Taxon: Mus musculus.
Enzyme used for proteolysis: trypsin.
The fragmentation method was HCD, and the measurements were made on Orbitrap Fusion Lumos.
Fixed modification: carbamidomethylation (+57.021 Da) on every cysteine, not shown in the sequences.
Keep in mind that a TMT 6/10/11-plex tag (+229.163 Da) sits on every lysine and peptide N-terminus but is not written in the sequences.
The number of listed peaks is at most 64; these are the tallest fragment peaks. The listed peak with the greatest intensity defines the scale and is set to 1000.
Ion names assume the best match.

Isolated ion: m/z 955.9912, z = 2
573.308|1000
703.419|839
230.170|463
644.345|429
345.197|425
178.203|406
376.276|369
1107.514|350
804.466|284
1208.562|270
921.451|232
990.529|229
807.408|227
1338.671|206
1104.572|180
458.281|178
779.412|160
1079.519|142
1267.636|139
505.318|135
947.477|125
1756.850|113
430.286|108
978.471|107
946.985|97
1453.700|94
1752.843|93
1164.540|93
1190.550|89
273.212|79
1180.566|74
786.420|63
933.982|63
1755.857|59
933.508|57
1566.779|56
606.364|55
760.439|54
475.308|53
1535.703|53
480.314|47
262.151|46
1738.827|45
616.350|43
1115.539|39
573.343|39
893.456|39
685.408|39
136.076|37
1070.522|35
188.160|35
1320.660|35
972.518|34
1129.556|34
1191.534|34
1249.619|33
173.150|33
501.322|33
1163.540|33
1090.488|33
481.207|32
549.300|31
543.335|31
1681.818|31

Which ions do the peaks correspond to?
136.08 [immonium Y]; 230.17 [cleaved tag]; 345.20 [b1+]; 376.28 [y1+]; 430.29 [a2+]; 458.28 [b2+]; 505.32 [y2+]; 573.31 [b3+]; 606.36 [y3+]; 616.35 [a4+]; 644.35 [b4+]; 685.41 [y4-H2O+]; 703.42 [y4+]; 779.41 [a5+]; 804.47 [y5+]; 807.41 [b5+]; 893.46 [a6+]; 921.45 [b6+]; 933.51 [y6+]; 946.99 [p-H2O++]; 947.48 [p-NH3++]; 972.52 [y7-H2O+]; 978.47 [b7+]; 990.53 [y7+]; 1079.52 [a8+]; 1090.49 [b8-NH3+]; 1104.57 [y8+]; 1107.51 [b8+]; 1180.57 [a9+]; 1190.55 [b9-H2O+]; 1191.53 [b9-NH3+]; 1208.56 [b9+]; 1249.62 [y9-H2O+]; 1267.64 [y9+]; 1320.66 [y10-H2O+]; 1338.67 [y10+]; 1453.70 [y11+]; 1535.70 [b12+]; 1566.78 [y12+]

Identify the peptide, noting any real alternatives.
DIN[Deamidated]AYNGETPTEK (0.99)

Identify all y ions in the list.
y1, y2, y3, y4, y5, y6, y7, y8, y9, y10, y11 and y12.